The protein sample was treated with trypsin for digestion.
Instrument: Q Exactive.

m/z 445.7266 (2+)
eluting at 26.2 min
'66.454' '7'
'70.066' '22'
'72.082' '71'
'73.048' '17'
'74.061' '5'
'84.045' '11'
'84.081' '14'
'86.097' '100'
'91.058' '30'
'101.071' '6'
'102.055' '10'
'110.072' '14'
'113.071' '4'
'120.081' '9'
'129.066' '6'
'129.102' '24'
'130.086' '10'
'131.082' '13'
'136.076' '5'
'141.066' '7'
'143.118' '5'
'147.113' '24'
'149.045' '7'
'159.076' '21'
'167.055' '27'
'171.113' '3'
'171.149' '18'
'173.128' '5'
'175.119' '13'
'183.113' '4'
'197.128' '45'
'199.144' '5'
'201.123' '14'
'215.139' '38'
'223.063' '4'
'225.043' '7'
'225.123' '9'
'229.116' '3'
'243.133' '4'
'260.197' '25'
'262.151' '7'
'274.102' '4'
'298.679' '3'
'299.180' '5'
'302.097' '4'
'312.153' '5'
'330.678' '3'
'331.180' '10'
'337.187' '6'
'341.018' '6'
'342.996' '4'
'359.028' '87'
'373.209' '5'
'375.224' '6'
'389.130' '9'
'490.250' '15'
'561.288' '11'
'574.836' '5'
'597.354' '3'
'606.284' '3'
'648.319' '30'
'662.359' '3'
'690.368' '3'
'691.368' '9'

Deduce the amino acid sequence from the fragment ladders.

For precursor m/z 445.7266 and charge 2+: neutral mass 889.439 Da.

y series, C-terminal end first, starting from the mass of water plus a proton (19.018):
y1 147.113: +128.095 = K
y2 260.197: +113.084 = L/I
y3 375.224: +115.027 = D
y4 490.250: +115.026 = D
y5 561.288: +71.038 = A
y6 648.319: +87.031 = S
MH+ - last y ion: 242.13 = a gap consistent with E + L/I, or K + N

That gives {242.13}SADDLK; these steps do not settle the rest. L stands for leucine or isoleucine, which have the same mass.

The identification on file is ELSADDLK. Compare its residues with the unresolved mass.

242.13: EL, 242.127 by calculation
The whole peptide comes to 889.439 Da, against 889.439 measured.

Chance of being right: 99%
Peak labels:
Imm-L/I 86.097
a(2) 215.139
y(6) 648.319
y(2) 260.197
y(1) 147.113
y(1)-H2O 129.102
y(4) 490.250
Imm-K-NH3 84.081
Imm-E-H2O 84.045
y(5) 561.288
y(1)-NH3 130.086
a(1) 102.055
b(2)-H2O 225.123
internal SADD 389.130
y(3) 375.224
b(3)-H2O 312.153
internal ADD 302.097
internal SAD 274.102
b(2) 243.133